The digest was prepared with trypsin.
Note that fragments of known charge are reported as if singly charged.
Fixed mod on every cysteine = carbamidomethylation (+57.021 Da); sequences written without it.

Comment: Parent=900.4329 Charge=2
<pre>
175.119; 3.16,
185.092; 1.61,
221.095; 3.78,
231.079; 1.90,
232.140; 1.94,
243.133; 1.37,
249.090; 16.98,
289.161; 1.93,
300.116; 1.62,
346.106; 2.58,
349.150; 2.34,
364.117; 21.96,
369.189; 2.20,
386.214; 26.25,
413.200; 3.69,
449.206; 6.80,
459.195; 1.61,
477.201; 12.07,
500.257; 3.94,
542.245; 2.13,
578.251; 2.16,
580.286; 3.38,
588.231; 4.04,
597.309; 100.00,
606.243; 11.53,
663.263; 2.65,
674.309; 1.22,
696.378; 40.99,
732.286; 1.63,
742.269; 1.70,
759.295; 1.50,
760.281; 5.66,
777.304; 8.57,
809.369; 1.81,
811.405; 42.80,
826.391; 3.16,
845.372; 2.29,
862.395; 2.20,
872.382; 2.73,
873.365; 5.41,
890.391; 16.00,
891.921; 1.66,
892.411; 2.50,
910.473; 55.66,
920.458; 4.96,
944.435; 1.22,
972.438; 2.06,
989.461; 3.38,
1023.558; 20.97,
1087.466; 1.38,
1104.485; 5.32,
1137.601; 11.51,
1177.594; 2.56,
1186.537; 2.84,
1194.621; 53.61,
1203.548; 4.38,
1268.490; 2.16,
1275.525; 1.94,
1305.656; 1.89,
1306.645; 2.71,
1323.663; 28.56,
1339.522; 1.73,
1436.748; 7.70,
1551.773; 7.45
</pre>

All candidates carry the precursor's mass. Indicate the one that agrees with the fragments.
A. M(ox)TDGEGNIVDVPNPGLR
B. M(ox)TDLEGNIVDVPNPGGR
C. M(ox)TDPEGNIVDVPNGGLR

B, i.e. M(ox)TDLEGNIVDVPNPGGR.

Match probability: 0.99
Explained peaks:
y1	175.119
b2-CH4SO	185.092
a2	221.095
b2-H2O	231.079
y2	232.140
int LE	243.133
b2	249.090
y3	289.161
b3-H2O	346.106
b3	364.117
y4-NH3	369.189
y4	386.214
b4-CH4SO	413.200
a4	449.206
b4-H2O	459.195
b4	477.201
y5	500.257
b5-CH4SO	542.245
a5	578.251
y6-NH3	580.286
b5-H2O	588.231
y6	597.309
b5	606.243
b6	663.263
y7	696.378
b7-H2O	759.295
b7-NH3	760.281
b7	777.304
y8	811.405
b8-CH4SO	826.391
a8	862.395
b8-H2O	872.382
b8-NH3	873.365
b8	890.391
precursor-NH3²⁺	891.921
y9	910.473
b9-NH3	972.438
b9	989.461
y10	1023.558
b10-NH3	1087.466
b10	1104.485
y11	1137.601
y12-NH3	1177.594
b11-NH3	1186.537
y12	1194.621
b11	1203.548
y13-H2O	1305.656
y13-NH3	1306.645
y13	1323.663
y14	1436.748
y15	1551.773